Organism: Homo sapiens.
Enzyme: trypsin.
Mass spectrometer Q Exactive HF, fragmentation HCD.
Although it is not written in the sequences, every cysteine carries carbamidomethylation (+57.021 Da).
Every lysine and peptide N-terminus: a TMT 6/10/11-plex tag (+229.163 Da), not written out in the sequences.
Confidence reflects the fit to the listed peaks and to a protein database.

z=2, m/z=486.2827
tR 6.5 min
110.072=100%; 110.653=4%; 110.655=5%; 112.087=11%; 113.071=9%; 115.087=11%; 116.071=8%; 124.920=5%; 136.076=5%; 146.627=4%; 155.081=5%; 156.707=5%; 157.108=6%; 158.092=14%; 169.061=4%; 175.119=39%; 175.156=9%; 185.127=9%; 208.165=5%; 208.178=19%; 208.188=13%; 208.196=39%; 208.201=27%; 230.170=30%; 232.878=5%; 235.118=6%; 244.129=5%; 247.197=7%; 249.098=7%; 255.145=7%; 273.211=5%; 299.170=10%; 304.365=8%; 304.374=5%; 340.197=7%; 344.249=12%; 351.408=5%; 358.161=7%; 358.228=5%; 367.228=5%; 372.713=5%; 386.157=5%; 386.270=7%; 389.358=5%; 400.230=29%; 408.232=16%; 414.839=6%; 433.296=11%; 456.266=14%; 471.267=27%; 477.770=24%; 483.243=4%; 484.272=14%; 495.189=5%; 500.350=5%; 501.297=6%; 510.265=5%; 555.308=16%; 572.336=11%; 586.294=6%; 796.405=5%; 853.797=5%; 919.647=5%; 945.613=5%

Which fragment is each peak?
y1 +R 175.119
y4 +PAG 400.230
y5 +A 471.267
y6 +D 586.294
b1 +R 386.270
b2 +D 501.297
b3 +A 572.336
y1-H2O 157.108
y1-NH3 158.092
b2-NH3 484.272
b3-NH3 555.308
precursor-NH3²⁺ 477.770
immonium R-NH3 112.087
cleaved tag 230.170

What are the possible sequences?
RDAPAGR, 90%

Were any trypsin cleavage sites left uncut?
n = 1; after R1.

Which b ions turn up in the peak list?
b1, b2 and b3.

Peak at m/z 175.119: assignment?
m/z 175.119 is y1: the last residue (R), charge 1+.

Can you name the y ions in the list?
y1, y4, y5 and y6.